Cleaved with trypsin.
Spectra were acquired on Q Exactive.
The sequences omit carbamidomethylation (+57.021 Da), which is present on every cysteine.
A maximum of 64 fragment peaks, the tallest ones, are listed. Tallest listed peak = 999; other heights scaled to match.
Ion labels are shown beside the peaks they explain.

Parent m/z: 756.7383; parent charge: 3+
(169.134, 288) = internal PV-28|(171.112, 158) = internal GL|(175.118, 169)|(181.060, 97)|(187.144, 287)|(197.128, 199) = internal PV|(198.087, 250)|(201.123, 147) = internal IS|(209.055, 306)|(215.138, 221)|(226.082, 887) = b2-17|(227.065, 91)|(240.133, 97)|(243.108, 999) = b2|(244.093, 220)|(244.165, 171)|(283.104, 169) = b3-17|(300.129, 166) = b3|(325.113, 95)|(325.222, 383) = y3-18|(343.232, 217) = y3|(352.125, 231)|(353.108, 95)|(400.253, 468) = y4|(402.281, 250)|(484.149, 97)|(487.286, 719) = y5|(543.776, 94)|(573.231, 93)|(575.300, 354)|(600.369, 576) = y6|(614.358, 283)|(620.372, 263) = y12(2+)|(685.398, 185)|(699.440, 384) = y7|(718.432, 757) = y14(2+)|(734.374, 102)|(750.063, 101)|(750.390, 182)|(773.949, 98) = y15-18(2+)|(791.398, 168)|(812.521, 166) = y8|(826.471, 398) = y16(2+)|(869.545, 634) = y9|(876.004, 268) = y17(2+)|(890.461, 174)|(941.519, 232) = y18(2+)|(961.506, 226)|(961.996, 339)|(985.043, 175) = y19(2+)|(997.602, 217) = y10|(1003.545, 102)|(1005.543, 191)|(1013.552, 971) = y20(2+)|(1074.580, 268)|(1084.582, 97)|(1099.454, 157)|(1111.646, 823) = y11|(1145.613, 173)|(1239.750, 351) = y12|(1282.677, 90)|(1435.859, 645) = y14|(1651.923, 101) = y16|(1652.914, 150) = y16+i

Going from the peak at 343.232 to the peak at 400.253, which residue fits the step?
With a residue mass of 57.021, glycine (G) matches the gap of 57.021.

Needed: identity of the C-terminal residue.
K, that is, lysine.

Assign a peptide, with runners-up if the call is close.
NQGSMVSEPVKNQGLVISGPVK, near certain, 99%

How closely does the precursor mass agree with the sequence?
The m/z calculates to 756.7387, so the error is -0.6 ppm.

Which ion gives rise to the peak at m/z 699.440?
It is y7 at m/z 699.440: the last 7 residues (VISGPVK), charge 1+.

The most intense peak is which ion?
m/z 243.108: b2, the first 2 residues (NQ), charge 1+.

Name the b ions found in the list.
b2 and b3.